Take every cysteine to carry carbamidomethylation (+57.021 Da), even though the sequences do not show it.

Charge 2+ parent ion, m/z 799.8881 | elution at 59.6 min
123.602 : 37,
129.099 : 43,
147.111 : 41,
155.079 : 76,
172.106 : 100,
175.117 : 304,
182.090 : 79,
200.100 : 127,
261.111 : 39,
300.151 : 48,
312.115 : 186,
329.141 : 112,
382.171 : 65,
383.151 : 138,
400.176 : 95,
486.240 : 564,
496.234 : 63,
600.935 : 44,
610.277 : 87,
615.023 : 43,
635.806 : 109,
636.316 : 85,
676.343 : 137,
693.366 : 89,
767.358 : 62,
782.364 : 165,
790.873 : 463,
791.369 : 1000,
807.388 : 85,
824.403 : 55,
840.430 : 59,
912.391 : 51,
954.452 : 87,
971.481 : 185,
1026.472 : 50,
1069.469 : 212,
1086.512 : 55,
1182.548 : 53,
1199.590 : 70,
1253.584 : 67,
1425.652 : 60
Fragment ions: y1 +R (175.12); y6 (693.37); y7 +M (824.40); y8 +F (971.48); y8²⁺ (486.24); y9 +D (1086.51); y10 +I (1199.59); y11²⁺ +A (635.81); b2 +QA (200.10); b3 +E (329.14); b4 +A (400.18); y6-NH3 (676.34); y7-NH3 (807.39); y8-NH3 (954.45); y9-NH3 (1069.47); y10-NH3 (1182.55); y11-NH3 (1253.58); b2-H2O (182.09); b3-NH3 (312.12); b4-H2O (382.17); b4-NH3 (383.15); b5-NH3 (496.23); b6-H2O (610.28); a2 (172.11); precursor-H2O²⁺ (790.87); precursor-NH3²⁺ (791.37); int. AID (300.15)
ID: QAEAIDFMGASFRR (confidence 0.99)
Modified residues: none; Elemental formula: C69H107N21O21S; Calculated monoisotopic mass: 1597.7671 Da; Explained intensity: 84%; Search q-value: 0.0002

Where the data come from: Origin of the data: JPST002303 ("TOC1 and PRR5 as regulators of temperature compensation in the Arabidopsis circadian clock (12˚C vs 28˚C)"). The sample under study is from Arabidopsis thaliana. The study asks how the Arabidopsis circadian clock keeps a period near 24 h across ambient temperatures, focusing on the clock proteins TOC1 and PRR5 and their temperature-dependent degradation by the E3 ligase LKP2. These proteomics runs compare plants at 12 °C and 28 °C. The peptides result from digestion with trypsin. How were the spectra acquired? On Orbitrap Exploris 480, using HCD.